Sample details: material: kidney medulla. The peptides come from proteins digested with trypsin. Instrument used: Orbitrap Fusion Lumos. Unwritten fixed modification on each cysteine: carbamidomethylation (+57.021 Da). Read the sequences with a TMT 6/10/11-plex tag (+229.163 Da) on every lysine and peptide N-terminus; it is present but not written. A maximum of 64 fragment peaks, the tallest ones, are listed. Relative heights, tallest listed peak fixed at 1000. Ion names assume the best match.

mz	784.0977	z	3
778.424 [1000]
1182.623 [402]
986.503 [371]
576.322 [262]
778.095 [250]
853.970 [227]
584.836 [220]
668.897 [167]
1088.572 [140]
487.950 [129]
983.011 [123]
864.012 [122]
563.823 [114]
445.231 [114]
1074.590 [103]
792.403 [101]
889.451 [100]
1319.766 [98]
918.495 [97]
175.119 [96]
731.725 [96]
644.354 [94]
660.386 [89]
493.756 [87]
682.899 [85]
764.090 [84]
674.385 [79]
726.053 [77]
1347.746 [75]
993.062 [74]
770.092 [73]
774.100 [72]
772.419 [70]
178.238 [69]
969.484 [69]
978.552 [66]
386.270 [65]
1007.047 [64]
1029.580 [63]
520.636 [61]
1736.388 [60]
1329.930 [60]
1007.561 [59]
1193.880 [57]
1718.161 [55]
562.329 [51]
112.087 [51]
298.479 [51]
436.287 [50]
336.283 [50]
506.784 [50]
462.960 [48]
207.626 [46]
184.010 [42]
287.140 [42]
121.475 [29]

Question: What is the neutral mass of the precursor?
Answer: It is 2349.271 Da, since (m/z − 1.00728) × 3 gives that value.

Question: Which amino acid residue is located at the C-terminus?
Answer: R, that is, arginine.

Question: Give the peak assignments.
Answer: 175.119 [y1], 792.403 [y8], 889.451 [y9], 445.231 [y9^2], 986.503 [y10], 493.756 [y10^2], 1182.623 [y12], 853.970 [y17^2], 918.495 [y18^2], 983.011 [y19^2], 386.270 [b1], 644.354 [b3], 506.784 [b7^2], 584.836 [b8^2], 682.899 [b10^2], 978.552 [b17^2], 1007.047 [b18^2], 969.484 [y10-NH3], 576.322 [b8-NH3^2], 1347.746 [b10-NH3], 674.385 [b10-NH3^2], 778.095 [precursor-H2O^3], 778.424 [precursor-NH3^3], 112.087 [R-NH3 immonium]

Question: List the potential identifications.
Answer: REEAPSLRPVPPPVSGGGYR (0.99)

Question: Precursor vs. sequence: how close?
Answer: The calculated m/z comes out at 784.0991, for an error of -1.8 ppm.

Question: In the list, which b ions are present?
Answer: b1, b3, b7, b8, b10, b17 and b18.

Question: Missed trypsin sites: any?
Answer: 1, C-terminal to R1.